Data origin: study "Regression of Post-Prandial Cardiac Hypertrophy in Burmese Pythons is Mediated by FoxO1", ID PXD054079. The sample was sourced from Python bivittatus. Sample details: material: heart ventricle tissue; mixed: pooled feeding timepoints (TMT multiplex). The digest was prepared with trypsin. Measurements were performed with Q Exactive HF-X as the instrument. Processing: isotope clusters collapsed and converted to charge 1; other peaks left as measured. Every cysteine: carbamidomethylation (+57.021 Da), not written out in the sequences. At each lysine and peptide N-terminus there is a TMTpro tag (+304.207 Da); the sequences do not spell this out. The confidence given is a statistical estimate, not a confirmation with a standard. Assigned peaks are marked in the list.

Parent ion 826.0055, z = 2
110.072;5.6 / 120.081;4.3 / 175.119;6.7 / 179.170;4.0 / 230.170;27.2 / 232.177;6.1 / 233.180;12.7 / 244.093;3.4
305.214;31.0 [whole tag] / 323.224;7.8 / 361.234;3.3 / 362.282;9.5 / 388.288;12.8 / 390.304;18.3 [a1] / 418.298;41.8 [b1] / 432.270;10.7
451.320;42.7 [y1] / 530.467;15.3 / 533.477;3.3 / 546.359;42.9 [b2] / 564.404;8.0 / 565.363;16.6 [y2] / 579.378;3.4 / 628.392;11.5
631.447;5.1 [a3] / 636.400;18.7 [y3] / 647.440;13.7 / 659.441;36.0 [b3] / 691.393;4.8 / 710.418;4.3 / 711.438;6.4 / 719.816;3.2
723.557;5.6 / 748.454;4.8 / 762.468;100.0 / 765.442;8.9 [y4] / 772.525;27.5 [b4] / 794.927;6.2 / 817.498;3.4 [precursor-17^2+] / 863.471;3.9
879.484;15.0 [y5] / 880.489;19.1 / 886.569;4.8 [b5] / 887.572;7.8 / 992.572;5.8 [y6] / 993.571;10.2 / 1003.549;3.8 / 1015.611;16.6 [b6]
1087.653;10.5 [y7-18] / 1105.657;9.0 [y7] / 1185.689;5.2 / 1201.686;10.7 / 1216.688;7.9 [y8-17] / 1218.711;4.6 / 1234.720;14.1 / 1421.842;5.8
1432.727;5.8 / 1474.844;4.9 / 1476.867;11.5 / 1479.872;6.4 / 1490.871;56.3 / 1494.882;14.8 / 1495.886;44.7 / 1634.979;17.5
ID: IQLINEANK
Confidence: 0.99
Lower-ranked matches: -
Molecular formula: C61[13C]14H129N15[15N]4O21
Calculated mass: 1649.9962 Da
Bonds covered: 8 of 8
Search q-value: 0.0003
Taxon: Python bivittatus
Measured neutral mass: 1649.996 Da
Residues whose order the peaks leave open: none